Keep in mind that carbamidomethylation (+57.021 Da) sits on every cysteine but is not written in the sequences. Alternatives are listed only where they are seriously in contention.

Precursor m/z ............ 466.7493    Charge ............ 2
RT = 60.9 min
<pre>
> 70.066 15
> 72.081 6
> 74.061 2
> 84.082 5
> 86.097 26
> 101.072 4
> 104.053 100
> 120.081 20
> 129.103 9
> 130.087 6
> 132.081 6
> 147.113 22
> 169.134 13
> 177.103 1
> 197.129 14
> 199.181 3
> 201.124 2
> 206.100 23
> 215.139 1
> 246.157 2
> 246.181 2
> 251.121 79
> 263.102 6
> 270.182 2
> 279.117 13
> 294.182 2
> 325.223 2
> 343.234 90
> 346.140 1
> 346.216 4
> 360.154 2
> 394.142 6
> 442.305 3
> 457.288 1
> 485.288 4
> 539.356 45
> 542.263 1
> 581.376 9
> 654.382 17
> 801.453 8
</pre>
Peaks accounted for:
147.113: y1
246.181: y2
343.234: y3
442.305: y4
539.356: y5
270.182: y5^2+
654.382: y6
801.453: y7
279.117: b2
394.142: b3
129.103: y1-H2O
130.087: y1-NH3
325.223: y3-H2O
251.121: a2
169.134: internal PV-CO
197.129: internal PV
263.102: internal FD
294.182: internal PVP
360.154: internal FDP
70.066: immonium P
72.081: immonium V
84.082: immonium K-NH3
104.053: immonium M
120.081: immonium F
Peptide: MFDPVPVK (prob. 99%)
Mods: none
Calculated monoisotopic mass: 931.4837 Da
Share of listed intensity explained: 84%
Backbone bonds with an ion: 7 of 7

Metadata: Taxonomy: Homo sapiens. Sample conditions: treatment: SP1 motif DNA; method: label-free. Fragmentation: HCD.